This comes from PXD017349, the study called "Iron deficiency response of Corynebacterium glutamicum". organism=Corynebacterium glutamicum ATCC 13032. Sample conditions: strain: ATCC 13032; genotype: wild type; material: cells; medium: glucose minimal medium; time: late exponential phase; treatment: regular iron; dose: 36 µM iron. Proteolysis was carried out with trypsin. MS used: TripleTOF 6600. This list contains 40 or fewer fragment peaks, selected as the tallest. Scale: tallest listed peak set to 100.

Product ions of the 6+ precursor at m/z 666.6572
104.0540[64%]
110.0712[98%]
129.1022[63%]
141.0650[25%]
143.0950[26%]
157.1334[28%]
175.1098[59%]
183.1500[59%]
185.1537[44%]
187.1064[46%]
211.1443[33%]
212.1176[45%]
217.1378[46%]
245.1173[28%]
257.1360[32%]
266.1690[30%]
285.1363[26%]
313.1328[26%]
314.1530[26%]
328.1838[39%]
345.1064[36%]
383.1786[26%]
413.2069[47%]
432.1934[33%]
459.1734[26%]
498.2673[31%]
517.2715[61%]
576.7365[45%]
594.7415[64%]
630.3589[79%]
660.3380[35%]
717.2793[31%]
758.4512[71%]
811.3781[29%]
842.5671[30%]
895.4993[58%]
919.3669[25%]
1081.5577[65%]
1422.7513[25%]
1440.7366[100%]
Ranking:
1) MNDDLQMAMILADTPIFHPNTGKPFDGEHKLSPSAR 0.60
2) none of these 0.40
Peak labels:
  104.0540 immonium M
  110.0712 immonium H
  345.1064 internal NDD
  413.2069 y_4-NH3
  498.2673 internal PNTGK
  517.2715 y_5
  630.3589 y_6
  717.2793 b_6
  758.4512 y_7
  895.4993 y_8
  919.3669 b_8
  1081.5577 y_10
  1440.7366 y_13